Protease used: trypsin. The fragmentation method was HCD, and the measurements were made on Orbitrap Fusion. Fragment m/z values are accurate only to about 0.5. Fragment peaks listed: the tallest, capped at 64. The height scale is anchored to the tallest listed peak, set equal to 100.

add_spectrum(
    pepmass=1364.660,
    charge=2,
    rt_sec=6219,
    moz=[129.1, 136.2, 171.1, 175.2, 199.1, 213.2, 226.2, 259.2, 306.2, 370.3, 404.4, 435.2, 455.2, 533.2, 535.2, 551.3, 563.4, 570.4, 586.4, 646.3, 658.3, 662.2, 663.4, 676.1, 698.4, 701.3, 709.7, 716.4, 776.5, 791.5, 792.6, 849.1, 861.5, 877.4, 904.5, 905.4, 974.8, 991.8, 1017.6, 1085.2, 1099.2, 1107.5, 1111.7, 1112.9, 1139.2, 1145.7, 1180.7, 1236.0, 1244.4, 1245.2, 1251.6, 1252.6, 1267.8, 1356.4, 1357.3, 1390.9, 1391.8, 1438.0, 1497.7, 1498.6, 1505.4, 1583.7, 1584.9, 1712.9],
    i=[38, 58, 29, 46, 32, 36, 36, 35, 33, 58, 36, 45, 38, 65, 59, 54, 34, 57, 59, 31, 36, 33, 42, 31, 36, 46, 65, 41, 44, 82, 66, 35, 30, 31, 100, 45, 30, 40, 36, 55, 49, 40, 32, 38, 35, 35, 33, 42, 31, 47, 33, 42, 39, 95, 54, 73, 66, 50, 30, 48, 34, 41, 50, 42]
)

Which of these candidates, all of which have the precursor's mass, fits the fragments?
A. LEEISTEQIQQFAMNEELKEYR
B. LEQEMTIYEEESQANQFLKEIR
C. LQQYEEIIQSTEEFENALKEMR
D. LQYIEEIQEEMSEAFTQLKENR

Answer: C
Matched b and y ion counts: 1 for A, 2 for B, 17 for C and 7 for D.

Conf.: 99%
Assignments: 136.2 [imm Y], 175.2 [y1], 306.2 [y2], 370.3 [b3], 435.2 [y3], 533.2 [b4], 563.4 [y4], 698.4 [y11++], 791.5 [b6], 861.5 [y7], 904.5 [b7], 905.4 [b7 M+1], 1017.6 [b8], 1145.7 [b9], 1244.4 [y20++], 1583.7 [y13]